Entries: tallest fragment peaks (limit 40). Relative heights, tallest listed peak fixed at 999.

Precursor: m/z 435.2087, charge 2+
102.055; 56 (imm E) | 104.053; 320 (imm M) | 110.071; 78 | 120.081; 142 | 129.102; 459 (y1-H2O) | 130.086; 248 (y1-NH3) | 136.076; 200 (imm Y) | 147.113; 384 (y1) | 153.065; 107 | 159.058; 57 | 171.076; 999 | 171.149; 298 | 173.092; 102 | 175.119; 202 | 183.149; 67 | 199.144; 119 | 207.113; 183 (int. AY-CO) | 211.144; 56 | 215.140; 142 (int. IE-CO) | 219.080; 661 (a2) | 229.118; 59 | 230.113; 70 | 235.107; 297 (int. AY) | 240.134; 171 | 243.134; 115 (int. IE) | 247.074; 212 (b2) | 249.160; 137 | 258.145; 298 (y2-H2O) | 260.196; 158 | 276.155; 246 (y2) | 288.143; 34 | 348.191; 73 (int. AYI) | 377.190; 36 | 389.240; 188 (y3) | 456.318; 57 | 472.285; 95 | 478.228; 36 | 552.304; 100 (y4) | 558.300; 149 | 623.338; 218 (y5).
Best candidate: DMAYIEK (confidence 0.99)
Mods: none | Molecular formula: C38H60N8O13S | Calculated monoisotopic mass: 868.4001 Da | Precursor mass error: +3.2 ppm | Matched intensity: 58% | Cleavages seen: 5 of 6 | Precursor neutral mass: 868.403 Da | Stretches of unproven order: D1-M2

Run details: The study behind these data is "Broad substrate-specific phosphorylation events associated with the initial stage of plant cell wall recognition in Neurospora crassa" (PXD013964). This sample is of Neurospora crassa origin. Experimental condition: strain: FGSC 2489; genotype: wild type; medium: Vogel's salts, pre-grown on 2% sucrose; treatment: glucomannodextrins; dose: 2 mM; time: 2 minute. The digesting enzyme was trypsin. The instrument in this experiment was Q Exactive.